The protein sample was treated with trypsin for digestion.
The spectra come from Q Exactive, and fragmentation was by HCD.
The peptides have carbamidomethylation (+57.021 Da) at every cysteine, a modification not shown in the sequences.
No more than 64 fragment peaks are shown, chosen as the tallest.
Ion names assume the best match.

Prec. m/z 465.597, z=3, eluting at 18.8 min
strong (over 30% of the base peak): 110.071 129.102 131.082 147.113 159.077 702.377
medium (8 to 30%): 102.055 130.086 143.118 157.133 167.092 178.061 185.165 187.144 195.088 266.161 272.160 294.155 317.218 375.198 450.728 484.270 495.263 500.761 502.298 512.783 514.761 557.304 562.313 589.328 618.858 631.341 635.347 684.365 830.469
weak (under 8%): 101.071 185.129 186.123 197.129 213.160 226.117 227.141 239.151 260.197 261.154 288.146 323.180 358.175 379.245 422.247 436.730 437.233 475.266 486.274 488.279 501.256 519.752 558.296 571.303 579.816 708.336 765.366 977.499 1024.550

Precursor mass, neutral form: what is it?
1393.769 Da, i.e. (m/z − 1.00728) × 3.

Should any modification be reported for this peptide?
No.

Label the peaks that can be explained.
102.055 -> imm E | 110.071 -> imm H | 129.102 -> y1-H2O | 130.086 -> y1-NH3 | 131.082 -> a2 | 147.113 -> y1 | 157.133 -> AL-CO internal | 159.077 -> b2 | 167.092 -> GH-CO internal | 185.129 -> AL internal | 185.165 -> LV-CO internal | 195.088 -> GH internal | 213.160 -> LV internal | 260.197 -> y2 | 266.161 -> HK internal | 272.160 -> b3 | 294.155 -> VGH internal | 317.218 -> y3 | 323.180 -> GHK internal | 475.266 -> y10-H2O^2 | 484.270 -> y10^2 | 495.263 -> b11-H2O^2 | 502.298 -> y6 | 512.783 -> y11^2 | 562.313 -> y12^2 | 618.858 -> y13^2 | 631.341 -> y7 | 684.365 -> y8-H2O | 702.377 -> y8 | 830.469 -> y9 | 1024.550 -> y11

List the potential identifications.
* SALVGHKAEGGAGLK (0.99)

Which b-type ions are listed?
b2 and b3.

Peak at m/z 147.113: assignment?
The signal at m/z 147.113 corresponds to y1, namely the last residue (K), charge 1+.

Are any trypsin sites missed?
1 found, after K7.